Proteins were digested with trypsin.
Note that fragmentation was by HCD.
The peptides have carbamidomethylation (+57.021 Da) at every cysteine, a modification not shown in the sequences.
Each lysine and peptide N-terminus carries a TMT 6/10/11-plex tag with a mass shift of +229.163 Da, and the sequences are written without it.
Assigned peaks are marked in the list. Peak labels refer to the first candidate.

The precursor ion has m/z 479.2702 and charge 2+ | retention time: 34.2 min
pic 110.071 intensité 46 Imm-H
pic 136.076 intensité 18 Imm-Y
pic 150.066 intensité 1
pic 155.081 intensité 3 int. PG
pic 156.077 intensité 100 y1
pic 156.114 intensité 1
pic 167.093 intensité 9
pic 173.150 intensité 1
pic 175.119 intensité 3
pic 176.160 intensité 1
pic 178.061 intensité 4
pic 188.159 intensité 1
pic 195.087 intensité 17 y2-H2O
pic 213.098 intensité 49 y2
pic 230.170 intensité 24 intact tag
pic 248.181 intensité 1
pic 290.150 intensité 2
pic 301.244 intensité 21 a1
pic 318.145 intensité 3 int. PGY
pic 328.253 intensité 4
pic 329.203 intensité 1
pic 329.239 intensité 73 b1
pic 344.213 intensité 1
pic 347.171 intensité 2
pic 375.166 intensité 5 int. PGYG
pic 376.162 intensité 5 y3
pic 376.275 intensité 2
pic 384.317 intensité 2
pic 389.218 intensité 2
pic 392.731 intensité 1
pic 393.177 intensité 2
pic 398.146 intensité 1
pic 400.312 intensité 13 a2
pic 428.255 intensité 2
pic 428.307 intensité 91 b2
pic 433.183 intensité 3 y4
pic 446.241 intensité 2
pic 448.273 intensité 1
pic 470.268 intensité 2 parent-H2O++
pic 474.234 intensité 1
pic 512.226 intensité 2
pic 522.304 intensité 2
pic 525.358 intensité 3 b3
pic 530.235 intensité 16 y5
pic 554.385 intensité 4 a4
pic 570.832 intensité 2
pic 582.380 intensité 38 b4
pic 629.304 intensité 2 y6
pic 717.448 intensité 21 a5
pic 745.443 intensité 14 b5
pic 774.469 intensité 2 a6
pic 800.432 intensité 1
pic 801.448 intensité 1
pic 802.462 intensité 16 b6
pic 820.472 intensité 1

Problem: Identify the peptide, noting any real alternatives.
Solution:
- VVPGYGH (very high, 99%)

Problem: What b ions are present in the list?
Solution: b1, b2, b3, b4, b5 and b6.

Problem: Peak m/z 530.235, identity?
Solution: For m/z 530.235, the assignment is y5: the last 5 residues (PGYGH), charge 1+.